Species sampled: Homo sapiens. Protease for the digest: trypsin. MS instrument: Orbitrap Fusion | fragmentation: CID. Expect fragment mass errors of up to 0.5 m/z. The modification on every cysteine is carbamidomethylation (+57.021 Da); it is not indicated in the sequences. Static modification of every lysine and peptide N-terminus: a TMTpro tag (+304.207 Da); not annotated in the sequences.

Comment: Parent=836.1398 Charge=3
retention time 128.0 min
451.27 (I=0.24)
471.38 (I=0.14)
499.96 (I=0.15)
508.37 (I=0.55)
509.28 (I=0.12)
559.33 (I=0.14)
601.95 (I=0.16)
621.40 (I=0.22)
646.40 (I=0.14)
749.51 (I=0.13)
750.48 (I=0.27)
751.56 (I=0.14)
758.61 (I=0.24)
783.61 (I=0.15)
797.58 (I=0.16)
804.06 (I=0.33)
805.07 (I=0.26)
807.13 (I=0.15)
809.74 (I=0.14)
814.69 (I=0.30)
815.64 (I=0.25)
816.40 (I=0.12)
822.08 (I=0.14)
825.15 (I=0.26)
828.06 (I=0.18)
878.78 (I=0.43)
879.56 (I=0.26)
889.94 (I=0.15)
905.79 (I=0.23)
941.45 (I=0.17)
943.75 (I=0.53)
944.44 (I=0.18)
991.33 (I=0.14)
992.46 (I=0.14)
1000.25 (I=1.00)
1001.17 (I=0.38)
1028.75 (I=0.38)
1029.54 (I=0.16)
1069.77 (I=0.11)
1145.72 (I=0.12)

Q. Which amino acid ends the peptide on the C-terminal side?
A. Lysine, symbol K.

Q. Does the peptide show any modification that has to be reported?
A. None to report.

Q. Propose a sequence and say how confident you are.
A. SHTVVIGFGPSELQELGK, probability 99%

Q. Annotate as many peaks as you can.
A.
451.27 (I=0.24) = y1
471.38 (I=0.14) = b6^2
499.96 (I=0.15) = b7^2
508.37 (I=0.55) = y2
509.28 (I=0.12) = y2 iso1
559.33 (I=0.14) = none
601.95 (I=0.16) = b9^2
621.40 (I=0.22) = y3
646.40 (I=0.14) = none
749.51 (I=0.13) = b12-18^2
750.48 (I=0.27) = y4
751.56 (I=0.14) = y4 iso1
758.61 (I=0.24) = b12^2
783.61 (I=0.15) = y12^2
797.58 (I=0.16) = none
804.06 (I=0.33) = none
805.07 (I=0.26) = none
807.13 (I=0.15) = none
809.74 (I=0.14) = none
814.69 (I=0.30) = none
815.64 (I=0.25) = none
816.40 (I=0.12) = none
822.08 (I=0.14) = none
825.15 (I=0.26) = none
828.06 (I=0.18) = none
878.78 (I=0.43) = b14^2 or y5
879.56 (I=0.26) = none
889.94 (I=0.15) = y14^2
905.79 (I=0.23) = none
941.45 (I=0.17) = b6
943.75 (I=0.53) = b15^2
944.44 (I=0.18) = none
991.33 (I=0.14) = none
992.46 (I=0.14) = none
1000.25 (I=1.00) = b16^2
1001.17 (I=0.38) = none
1028.75 (I=0.38) = b17^2
1029.54 (I=0.16) = none
1069.77 (I=0.11) = none
1145.72 (I=0.12) = b8

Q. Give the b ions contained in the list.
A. b6, b7, b8, b9, b12, b15, b16 and b17.